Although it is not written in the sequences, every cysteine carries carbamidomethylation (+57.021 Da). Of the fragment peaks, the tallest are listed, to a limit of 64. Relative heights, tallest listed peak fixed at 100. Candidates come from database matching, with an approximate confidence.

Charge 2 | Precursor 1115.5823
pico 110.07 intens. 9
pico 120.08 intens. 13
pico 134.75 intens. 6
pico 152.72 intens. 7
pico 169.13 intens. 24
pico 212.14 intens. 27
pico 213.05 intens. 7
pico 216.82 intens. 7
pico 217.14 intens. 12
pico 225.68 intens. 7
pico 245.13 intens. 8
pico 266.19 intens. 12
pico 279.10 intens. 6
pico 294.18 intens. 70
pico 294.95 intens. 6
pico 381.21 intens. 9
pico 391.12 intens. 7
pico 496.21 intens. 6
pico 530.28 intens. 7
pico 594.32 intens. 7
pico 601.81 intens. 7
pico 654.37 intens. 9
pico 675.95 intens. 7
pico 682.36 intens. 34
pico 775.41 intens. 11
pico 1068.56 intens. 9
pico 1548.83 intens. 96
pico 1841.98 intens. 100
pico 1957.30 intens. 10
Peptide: LMGSPPVPGPSAALTTMQLFSK, probability 0.60
Measured neutral mass: 2229.150 Da
Annotated peaks:
- 1841.98: y18
- 294.18: int(PPV)
- 682.36: b7
- 120.08: immonium F
- 217.14: a2
- 381.21: y3
- 654.37: a7
- 245.13: b2

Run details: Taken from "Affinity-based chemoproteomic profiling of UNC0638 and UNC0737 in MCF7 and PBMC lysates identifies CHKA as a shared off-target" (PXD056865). Organism: Homo sapiens. Affinity-based chemoproteomics was used to find protein targets of the G9a/GLP inhibitor UNC0638 and its inactive control UNC0737. A biotinylated UNC0638 analogue on streptavidin beads enriched binders from MCF7 or PBMC lysates pre-incubated with DMSO, UNC0638 or UNC0737 as competitors. Recorded for this sample: strain: MCF7; material: whole cell lysate; extract: affinity pull-down on immobilised UNC0965 (biotinylated UNC0638). The peptides come from proteins digested with trypsin. The instrument used was Q Exactive. Charge deconvolution was applied to those fragments whose charge was readable.